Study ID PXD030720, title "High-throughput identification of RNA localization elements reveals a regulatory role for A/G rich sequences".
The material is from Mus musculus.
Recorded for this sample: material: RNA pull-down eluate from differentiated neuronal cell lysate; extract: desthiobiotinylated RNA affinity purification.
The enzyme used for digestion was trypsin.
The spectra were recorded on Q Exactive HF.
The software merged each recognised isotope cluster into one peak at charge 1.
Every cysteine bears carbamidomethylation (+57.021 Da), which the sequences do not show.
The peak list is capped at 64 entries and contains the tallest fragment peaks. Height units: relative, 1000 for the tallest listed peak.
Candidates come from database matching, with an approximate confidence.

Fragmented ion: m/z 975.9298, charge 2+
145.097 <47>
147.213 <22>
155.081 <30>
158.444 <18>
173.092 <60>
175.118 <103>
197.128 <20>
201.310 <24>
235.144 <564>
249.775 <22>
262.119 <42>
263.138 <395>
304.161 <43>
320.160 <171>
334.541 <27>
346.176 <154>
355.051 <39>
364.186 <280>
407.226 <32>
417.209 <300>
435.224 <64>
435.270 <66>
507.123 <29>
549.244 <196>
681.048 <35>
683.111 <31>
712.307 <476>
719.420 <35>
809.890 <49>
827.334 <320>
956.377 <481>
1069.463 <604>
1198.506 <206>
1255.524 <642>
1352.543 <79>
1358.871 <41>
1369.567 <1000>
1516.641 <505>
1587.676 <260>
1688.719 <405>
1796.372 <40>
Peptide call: YVTAFNGELEDYMNER - 0.99
Error: -0.8 ppm; Matched intensity: 94%; Species: Mus musculus; Measured neutral mass: 1949.845 Da
Explained peaks:
* 175.118 = y1
* 304.161 = y2
* 549.244 = y4
* 712.307 = y5
* 827.334 = y6
* 956.377 = y7
* 1069.463 = y8
* 1198.506 = y9
* 1255.524 = y10
* 1369.567 = y11
* 1516.641 = y12
* 1587.676 = y13
* 1688.719 = y14
* 263.138 = b2
* 364.186 = b3
* 435.224 = b4
* 1352.543 = y11-NH3
* 346.176 = b3-H2O
* 417.209 = b4-H2O
* 235.144 = a2
* 407.226 = a4
* 145.097 = int. TA-CO
* 155.081 = int. TA-H2O
* 173.092 = int. TA
* 262.119 = int. FN
* 320.160 = int. TAF